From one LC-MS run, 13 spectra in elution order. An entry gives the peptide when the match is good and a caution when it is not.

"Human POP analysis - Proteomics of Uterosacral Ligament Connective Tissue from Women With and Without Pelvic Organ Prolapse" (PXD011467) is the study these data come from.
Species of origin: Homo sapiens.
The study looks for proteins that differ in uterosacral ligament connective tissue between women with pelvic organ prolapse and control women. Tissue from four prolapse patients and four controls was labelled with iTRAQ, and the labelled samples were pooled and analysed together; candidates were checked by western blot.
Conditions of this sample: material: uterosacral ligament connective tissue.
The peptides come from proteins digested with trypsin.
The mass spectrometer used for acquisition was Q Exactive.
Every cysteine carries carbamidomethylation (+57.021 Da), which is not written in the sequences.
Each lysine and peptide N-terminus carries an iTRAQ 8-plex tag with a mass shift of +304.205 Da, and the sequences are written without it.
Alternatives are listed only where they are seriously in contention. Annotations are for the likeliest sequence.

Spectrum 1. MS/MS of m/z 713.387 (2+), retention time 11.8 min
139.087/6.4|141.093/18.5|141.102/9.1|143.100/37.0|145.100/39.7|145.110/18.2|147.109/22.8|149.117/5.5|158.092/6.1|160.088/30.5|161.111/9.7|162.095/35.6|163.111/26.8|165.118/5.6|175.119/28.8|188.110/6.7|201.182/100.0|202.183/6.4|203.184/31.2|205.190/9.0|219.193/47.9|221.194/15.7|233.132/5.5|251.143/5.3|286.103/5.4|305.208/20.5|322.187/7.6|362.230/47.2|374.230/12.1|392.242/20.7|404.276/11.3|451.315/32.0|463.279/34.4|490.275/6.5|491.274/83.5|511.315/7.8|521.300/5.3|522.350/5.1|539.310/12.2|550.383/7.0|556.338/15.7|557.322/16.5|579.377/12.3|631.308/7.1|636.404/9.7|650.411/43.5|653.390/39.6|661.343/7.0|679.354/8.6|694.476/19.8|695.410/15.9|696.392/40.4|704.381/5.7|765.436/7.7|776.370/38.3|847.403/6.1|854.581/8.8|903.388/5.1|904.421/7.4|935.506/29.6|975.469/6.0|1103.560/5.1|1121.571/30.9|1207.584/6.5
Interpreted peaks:
y_1+: 451.315
y_2+: 522.350
y_3+: 579.377
y_4+: 650.411
y_5+: 765.436
y_7+: 935.506
b_1+: 362.230
b_2+: 491.274
b_4+: 661.343
b_5+: 776.370
b_6+: 847.403
b_7+: 904.421
b_8+: 975.469
a_2+: 463.279
p-H2O++: 704.381
internal-P[Oxidation]GD: 286.103
cleaved tag: 305.208
Ranking:
1. GEP[Oxidation]GDAGAK (confidence 75%)

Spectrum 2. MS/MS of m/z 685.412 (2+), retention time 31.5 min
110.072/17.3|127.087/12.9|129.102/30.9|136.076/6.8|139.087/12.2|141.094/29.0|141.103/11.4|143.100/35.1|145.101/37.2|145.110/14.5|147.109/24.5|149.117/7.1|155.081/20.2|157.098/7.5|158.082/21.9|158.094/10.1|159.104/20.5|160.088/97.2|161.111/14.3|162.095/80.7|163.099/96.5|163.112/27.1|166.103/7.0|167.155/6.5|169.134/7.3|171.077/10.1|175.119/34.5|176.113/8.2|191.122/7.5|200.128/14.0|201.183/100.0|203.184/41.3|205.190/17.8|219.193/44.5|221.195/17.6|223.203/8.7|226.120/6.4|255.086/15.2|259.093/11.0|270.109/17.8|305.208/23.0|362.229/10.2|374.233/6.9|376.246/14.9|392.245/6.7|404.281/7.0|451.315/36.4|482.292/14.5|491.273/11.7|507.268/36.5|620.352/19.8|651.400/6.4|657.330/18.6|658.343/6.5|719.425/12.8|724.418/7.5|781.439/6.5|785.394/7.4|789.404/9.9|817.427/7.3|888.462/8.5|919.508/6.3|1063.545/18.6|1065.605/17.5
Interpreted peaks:
y_1+: 451.315
y_3+: 651.400
b_1+: 392.245
b_2+: 507.268
b_3+: 620.352
b_4+: 719.425
b_6+: 919.508
Ranking:
1. SDLVAEK (confidence 60%)

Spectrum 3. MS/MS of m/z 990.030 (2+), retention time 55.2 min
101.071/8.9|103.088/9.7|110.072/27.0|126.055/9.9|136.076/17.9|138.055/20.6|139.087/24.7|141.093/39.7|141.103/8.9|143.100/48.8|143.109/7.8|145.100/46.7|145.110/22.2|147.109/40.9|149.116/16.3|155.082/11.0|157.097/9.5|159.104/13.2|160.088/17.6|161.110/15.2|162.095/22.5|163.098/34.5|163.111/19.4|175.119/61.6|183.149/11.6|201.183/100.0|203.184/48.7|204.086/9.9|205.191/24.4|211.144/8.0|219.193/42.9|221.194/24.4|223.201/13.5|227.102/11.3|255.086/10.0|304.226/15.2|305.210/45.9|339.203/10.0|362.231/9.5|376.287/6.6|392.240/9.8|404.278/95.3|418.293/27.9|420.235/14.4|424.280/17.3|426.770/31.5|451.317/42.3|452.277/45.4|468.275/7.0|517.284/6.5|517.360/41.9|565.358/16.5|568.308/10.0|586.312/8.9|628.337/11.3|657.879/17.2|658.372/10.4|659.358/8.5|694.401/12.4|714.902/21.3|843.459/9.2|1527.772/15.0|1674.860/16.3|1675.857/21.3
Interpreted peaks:
y_1+: 175.119
y_8+: 843.459
y_14+: 1527.772
b_1+: 452.277
b_2+: 565.358
b_3+: 694.401
a_1+: 424.280
immonium Q: 101.071
cleaved tag: 305.210
Ranking:
1. FLEQQ[Deamidated]NAALAAEVNR (confidence 20%)
2. FLEQ[Deamidated]QNAALAAEVNR (confidence 15%)
3. FLEQQNAALAAEVNR selected as M+1 (confidence 10%)
4. FLEQQN[Deamidated]AALAAEVNR (confidence 5%)

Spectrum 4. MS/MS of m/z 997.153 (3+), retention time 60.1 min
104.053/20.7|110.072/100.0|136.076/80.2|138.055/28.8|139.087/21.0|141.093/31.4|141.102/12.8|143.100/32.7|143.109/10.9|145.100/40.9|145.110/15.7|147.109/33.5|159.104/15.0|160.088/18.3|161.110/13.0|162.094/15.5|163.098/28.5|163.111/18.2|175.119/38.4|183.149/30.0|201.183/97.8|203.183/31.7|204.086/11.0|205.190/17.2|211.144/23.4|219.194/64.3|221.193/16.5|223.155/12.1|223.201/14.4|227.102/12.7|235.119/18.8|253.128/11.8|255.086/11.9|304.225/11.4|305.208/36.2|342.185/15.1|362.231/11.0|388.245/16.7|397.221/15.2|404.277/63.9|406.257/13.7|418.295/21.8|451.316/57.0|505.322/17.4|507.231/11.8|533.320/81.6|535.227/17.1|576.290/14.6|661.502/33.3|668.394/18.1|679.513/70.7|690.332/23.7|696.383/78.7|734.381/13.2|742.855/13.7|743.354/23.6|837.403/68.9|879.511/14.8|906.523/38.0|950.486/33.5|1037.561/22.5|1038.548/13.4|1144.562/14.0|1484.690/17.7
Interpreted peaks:
y_1+: 175.119
y_4+: 576.290
y_5+: 690.332
y_6+: 837.403
y_7+: 950.486
y_9+: 1144.562
y_12+: 1484.690
y_12++: 742.855
b_1+: 404.277
b_2+: 533.320
b_3+: 696.383
b_5+: 906.523
b_6+: 1037.561
a_2+: 505.322
a_3+: 668.394
internal-PI-CO: 183.149
internal-PI: 211.144
internal-PE: 227.102
internal-PIM: 342.185
internal-IFNC: 535.227
immonium M: 104.053
immonium H: 110.072
immonium Y: 136.076
y_12++ iso1: 743.354
Ranking:
1. VEYPIMYSTDPENGHIFNCIQR selected as M+2 (confidence 98%)
Theoretical neutral mass: 2986.4260 Da; Backbone bonds with an ion: 12 of 21; Protein's organism: Homo sapiens

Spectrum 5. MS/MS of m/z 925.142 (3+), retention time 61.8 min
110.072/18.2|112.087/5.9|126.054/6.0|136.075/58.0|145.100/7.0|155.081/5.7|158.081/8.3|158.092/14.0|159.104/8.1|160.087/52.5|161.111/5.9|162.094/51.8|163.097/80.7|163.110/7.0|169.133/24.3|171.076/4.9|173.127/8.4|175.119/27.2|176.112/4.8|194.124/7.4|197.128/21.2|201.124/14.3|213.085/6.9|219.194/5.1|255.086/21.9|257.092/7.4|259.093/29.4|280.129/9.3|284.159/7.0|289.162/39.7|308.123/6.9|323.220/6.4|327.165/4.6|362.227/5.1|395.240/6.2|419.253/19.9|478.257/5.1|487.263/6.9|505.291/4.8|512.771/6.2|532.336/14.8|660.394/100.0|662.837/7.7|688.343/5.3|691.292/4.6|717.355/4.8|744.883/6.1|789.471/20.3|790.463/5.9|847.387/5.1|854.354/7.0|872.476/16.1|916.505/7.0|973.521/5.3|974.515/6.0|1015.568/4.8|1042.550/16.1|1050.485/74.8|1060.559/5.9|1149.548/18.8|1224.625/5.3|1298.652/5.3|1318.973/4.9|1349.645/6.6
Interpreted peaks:
y_1+: 175.119
y_3+: 289.162
y_7+: 691.292
y_8+: 854.354
y_10+: 1050.485
y_11+: 1149.548
y_13+: 1349.645
b_1+: 419.253
b_2+: 532.336
b_3+: 660.394
b_5+: 872.476
b_6+: 973.521
b_7+: 1060.559
y_1-NH3+: 158.092
b_7-H2O+: 1042.550
internal-VP-CO: 169.133
internal-TV-CO: 173.127
internal-VP: 197.128
internal-TV: 201.124
internal-PD: 213.085
immonium R-NH3: 112.087
immonium Y: 136.075
Ranking:
1. NLQPDTSYTVTVVPVYTEGDGGR selected as M+1 (confidence 99%)
Theoretical neutral mass: 2771.3921 Da; Backbone bonds with an ion: 13 of 22; Protein's organism: Homo sapiens

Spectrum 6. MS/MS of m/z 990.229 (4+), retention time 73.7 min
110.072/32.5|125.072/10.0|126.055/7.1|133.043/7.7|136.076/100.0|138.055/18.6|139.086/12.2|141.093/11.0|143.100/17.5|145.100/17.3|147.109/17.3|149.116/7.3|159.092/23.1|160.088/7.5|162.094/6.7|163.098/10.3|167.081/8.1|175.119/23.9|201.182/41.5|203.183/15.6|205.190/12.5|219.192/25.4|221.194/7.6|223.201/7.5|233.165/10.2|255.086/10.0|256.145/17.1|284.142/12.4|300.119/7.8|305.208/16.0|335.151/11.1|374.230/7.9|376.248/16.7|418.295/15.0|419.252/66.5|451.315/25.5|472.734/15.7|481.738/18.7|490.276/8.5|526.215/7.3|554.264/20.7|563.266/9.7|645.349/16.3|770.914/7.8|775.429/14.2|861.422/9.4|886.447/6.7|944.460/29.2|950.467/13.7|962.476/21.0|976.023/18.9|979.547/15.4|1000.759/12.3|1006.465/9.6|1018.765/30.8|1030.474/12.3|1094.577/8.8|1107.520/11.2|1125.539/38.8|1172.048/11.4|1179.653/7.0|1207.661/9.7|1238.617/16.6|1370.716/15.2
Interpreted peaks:
y_1+: 175.119
y_5+: 979.547
y_5++: 490.276
y_6+: 1094.577
y_7+: 1207.661
y_8+: 1370.716
y_10++: 770.914
y_13++: 950.467
y_14++: 1030.474
y_16++: 1172.048
b_1+: 419.252
b_3+: 645.349
b_5+: 861.422
b_6+: 962.476
b_7+: 1125.539
b_8+: 1238.617
b_6-H2O+: 944.460
b_7-H2O+: 1107.520
immonium C(cam): 133.043
immonium Y: 136.076
immonium W: 159.092
Ranking:
1. NPETDTYILFNPWCEDDAVYLDNEKER selected as M+3 (confidence 90%)
2. NPETDTYILFN[Deamidated]PWCEDDAVYLDNEKER selected as M+2 (confidence 5%)
Theoretical neutral mass: 3953.8879 Da; Backbone bonds with an ion: 15 of 26; Protein's organism: Homo sapiens

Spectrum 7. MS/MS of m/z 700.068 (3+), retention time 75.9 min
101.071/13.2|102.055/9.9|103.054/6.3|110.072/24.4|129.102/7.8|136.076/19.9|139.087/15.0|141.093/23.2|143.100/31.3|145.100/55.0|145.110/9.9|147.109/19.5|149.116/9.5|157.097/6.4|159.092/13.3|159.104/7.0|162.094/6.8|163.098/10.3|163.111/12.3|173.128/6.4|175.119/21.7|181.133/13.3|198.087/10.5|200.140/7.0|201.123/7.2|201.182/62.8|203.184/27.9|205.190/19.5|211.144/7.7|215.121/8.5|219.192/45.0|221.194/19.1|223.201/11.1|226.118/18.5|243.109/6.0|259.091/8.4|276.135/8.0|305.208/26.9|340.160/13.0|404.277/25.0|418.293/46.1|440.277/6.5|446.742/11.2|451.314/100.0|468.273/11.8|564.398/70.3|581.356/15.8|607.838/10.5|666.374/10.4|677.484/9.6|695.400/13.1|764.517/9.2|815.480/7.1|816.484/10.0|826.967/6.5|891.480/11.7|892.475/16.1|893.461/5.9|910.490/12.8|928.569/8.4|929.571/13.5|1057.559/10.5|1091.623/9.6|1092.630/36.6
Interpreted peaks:
y_1+: 451.314
y_2+: 564.398
y_3+: 677.484
y_4+: 764.517
b_1+: 418.293
b_2+: 581.356
b_3+: 695.400
b_5+: 910.490
b_6+: 1057.559
b_5-H2O+: 892.475
b_5-NH3+: 893.461
immonium Q: 101.071
immonium Y: 136.076
Ranking:
1. IYNQSFFQSLLK selected as M+2 (confidence 75%)
2. IYNQSFFQ[Deamidated]SLLK selected as M+1 (confidence 25%)
Protein's organism: Homo sapiens

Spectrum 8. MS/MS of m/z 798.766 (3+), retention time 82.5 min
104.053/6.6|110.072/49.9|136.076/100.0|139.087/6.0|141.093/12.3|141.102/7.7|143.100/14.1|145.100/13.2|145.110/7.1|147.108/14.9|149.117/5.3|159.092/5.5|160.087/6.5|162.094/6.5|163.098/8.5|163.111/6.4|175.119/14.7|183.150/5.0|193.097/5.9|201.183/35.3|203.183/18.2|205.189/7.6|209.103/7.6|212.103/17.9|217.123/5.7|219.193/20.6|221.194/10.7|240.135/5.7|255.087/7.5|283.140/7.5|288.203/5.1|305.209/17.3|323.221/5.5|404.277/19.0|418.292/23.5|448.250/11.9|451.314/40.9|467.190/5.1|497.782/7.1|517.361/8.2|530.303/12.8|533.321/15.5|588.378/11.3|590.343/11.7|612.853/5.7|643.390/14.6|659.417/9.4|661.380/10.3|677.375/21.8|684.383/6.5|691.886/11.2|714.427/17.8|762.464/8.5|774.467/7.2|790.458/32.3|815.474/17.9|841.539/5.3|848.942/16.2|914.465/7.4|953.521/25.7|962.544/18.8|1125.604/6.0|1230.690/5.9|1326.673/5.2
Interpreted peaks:
y_1+: 175.119
y_2+: 288.203
y_4+: 530.303
y_5+: 643.390
y_6+: 714.427
y_7+: 815.474
y_8+: 962.544
y_9+: 1125.604
y_12+: 1326.673
b_1+: 418.292
b_2+: 533.321
b_4+: 677.375
b_5+: 790.458
b_6+: 953.521
a_5+: 762.464
immonium Y: 136.076
cleaved tag: 305.209
Ranking:
1. IDSGLYLGSGYFTAIQNLR selected as M+2 (confidence 99%)
Theoretical neutral mass: 2391.2741 Da; Backbone bonds with an ion: 14 of 18; Protein's organism: Homo sapiens

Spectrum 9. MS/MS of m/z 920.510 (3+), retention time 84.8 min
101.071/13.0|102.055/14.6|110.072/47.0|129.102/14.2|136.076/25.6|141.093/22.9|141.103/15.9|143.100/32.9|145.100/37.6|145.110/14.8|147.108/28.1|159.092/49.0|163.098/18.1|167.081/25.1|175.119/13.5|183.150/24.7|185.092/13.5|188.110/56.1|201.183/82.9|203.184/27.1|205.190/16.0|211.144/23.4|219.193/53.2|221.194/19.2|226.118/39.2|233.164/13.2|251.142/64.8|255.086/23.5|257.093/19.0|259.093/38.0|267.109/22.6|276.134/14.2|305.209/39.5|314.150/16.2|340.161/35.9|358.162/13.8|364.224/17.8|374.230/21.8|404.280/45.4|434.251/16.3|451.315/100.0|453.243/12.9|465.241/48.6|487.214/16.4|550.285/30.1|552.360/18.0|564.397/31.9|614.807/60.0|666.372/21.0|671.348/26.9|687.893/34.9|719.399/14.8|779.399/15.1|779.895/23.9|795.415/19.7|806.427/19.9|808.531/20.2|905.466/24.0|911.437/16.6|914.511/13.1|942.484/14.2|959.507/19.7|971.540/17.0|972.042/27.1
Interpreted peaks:
y_1+: 451.315
y_2+: 564.397
y_4+: 808.531
b_8++: 550.285
b_9++: 614.807
b_10++: 671.348
b_12-H2O++: 779.399
immonium E: 102.055
immonium H: 110.072
cleaved tag: 305.209
b_12-H2O++ iso1: 779.895
Ranking:
1. TVIGDHGDELFSVFGAPFLK selected as M+2 (confidence 45%)

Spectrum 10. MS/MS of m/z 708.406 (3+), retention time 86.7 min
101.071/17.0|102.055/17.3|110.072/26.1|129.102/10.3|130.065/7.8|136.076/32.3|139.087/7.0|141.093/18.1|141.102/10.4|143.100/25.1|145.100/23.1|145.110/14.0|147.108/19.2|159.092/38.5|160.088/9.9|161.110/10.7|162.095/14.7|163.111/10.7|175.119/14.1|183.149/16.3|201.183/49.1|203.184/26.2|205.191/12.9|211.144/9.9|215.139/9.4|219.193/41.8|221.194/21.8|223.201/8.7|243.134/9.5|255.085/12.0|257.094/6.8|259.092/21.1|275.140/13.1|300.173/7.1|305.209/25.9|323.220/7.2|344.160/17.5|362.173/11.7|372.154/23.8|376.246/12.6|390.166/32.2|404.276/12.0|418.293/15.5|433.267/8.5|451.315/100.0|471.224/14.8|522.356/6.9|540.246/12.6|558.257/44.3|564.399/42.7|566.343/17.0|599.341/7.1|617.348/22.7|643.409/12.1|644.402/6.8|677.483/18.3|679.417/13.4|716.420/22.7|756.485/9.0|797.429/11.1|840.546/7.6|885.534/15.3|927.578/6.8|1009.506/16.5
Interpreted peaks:
y_1+: 451.315
y_2+: 566.343
y_3+: 679.417
b_1+: 376.246
b_2+: 433.267
b_4+: 643.409
b_5+: 756.485
b_6+: 885.534
immonium E: 102.055
immonium W: 159.092
cleaved tag: 305.209
Ranking:
1. AGPILELEQ[Deamidated]WIDK selected as M+2 (confidence 70%)
2. AGPILELEQWIDK selected as M+3 (confidence 15%)
Protein's organism: Homo sapiens

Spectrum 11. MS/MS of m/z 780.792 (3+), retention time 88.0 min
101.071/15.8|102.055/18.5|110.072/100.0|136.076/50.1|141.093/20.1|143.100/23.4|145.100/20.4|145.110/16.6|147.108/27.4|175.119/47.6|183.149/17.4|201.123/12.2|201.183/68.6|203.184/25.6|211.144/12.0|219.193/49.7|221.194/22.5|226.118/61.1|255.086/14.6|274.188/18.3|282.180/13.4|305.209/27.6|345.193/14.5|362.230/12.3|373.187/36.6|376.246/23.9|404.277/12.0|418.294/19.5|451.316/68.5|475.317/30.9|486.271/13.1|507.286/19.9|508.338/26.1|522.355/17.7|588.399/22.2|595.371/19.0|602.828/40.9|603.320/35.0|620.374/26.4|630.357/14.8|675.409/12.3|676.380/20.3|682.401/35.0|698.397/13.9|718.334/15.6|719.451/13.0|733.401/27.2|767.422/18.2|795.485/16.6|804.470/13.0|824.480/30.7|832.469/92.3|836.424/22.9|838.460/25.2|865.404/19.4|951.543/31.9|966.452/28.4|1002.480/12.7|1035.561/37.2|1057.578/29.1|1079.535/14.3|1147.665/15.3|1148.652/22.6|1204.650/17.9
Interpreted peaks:
y_1+: 451.316
y_4+: 824.480
b_4+: 767.422
b_5+: 838.460
b_6+: 951.543
b_8-H2O+: 1147.665
immonium E: 102.055
immonium H: 110.072
Ranking:
1. FSLDALITHVLPFEK selected as M+2 (confidence 60%)

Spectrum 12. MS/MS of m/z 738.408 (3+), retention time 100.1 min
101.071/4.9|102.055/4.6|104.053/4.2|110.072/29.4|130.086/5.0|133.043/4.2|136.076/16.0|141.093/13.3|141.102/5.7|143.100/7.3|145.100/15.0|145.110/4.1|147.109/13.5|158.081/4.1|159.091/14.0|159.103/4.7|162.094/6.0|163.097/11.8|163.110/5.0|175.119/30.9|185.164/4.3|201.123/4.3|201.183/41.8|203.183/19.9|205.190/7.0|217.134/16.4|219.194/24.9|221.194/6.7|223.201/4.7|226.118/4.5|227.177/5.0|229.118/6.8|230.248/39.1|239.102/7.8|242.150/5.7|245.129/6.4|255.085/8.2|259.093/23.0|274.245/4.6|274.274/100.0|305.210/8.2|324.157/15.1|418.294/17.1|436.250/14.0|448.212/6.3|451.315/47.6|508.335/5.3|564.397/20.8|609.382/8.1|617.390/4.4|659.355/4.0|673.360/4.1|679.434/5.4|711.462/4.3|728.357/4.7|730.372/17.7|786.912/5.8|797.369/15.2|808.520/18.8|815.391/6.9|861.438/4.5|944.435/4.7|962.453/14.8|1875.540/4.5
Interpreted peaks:
y_1+: 451.315
y_2+: 564.397
y_3+: 711.462
y_4+: 808.520
b_1+: 436.250
b_3+: 728.357
b_4+: 815.391
b_5+: 962.453
b_4-H2O+: 797.369
b_5-H2O+: 944.435
immonium E: 102.055
immonium M: 104.053
immonium Y: 136.076
cleaved tag: 305.210
Ranking:
1. MYESFIESLPFLK selected as M+1 (confidence 99%)
Theoretical neutral mass: 2211.2111 Da; Backbone bonds with an ion: 8 of 12; Protein's organism: Homo sapiens

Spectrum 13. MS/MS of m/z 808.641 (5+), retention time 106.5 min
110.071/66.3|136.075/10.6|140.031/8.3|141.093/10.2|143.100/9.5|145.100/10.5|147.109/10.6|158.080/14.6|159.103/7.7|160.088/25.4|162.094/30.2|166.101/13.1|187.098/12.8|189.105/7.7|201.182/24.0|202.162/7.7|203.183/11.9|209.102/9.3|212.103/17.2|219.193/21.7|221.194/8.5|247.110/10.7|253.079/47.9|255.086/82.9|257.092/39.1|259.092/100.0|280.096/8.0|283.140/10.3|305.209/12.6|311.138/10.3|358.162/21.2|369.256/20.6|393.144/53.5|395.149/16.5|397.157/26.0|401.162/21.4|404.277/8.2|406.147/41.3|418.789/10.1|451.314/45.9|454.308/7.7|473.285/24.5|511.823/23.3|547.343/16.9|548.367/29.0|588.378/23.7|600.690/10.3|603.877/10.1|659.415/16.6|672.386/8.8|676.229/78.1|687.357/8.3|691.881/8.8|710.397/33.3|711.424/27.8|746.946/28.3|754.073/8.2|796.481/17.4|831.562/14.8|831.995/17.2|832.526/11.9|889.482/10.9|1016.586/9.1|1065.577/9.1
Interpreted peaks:
y_1+: 451.314
y_2+: 588.378
y_3+: 659.415
y_4+: 796.481
y_10++: 691.881
y_14++: 889.482
b_1++: 369.256
b_2++: 418.789
b_3++: 454.308
b_4++: 511.823
b_5++: 547.343
b_6++: 603.877
b_8++: 711.424
b_9++: 746.946
b_11++: 831.995
b_12+++: 600.690
b_15+++: 710.397
b_16+++: 754.073
internal-PNA: 283.140
immonium H: 110.071
cleaved tag: 305.209
Ranking:
1. KVADALTNAVAHVDDMPNALSALSDLHAHK selected as M+2 (confidence 60%)
2. KVADALTNAVAHVDDMPN[Deamidated]ALSALSDLHAHK selected as M+1 (confidence 35%)
Protein's organism: Homo sapiens